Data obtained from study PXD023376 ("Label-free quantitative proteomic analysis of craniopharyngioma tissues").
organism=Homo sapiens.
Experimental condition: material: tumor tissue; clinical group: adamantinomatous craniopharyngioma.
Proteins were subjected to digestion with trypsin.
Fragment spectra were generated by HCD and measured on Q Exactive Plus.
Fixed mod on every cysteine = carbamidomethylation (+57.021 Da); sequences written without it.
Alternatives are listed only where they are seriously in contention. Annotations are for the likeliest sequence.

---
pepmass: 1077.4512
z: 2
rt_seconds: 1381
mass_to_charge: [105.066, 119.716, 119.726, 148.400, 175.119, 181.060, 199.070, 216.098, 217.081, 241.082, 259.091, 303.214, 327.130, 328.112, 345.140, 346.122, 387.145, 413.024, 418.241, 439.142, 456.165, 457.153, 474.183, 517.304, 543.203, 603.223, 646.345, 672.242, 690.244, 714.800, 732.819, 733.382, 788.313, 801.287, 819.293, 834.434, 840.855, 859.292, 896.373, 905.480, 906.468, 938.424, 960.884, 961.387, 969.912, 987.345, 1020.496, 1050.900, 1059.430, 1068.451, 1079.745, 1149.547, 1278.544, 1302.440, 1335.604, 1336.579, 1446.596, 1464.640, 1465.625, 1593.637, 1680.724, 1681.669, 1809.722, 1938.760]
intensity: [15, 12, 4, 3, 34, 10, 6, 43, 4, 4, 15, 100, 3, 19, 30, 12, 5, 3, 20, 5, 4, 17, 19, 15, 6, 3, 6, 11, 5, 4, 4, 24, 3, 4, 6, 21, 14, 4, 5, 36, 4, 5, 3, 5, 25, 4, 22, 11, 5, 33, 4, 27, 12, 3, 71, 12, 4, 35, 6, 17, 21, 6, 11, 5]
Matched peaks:
y1 +R 175.12
y2 +K 303.21
y3 +D 418.24
y4 +V 517.30
y5 +E 646.35
y6 +S 733.38
y7 +T 834.43
y8 +A 905.48
y9 +D 1020.50
y10 +E 1149.55
y12 +GE 1335.60
y13 +E 1464.64
y13++ 732.82
y15 +SE 1680.72
y15++ 840.86
y17++ +EE 969.91
b2 +SQ 216.10
b3 +E 345.14
b4 +E 474.18
b6 +SE 690.24
b7 +E 819.29
y16-H2O++ 896.37
y17-H2O++ 960.88
y17-NH3++ 961.39
b2-NH3 199.07
b3-H2O 327.13
b3-NH3 328.11
b4-H2O 456.17
b4-NH3 457.15
b5-H2O 543.20
b6-H2O 672.24
b7-H2O 801.29
b8-NH3 859.29
b9-H2O 987.35
b12-H2O 1302.44
p-H2O++ 1068.45
int. ES 217.08
int. EE-H2O 241.08
int. EE 259.09
int. EES 346.12
Peptide call: SQEESEEGEEDATSEVDKR, probability 99%
Modifications: none
Calculated mass: 2152.8880 Da
Mass error: -0.1 ppm
Matched intensity: 81%
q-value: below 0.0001
Source protein: Secretogranin-1 (CHGB, P05060)
Observed mass: 2152.888 Da
Order not fixed by the main ion series: S1-Q2, S5-E6, G8-E9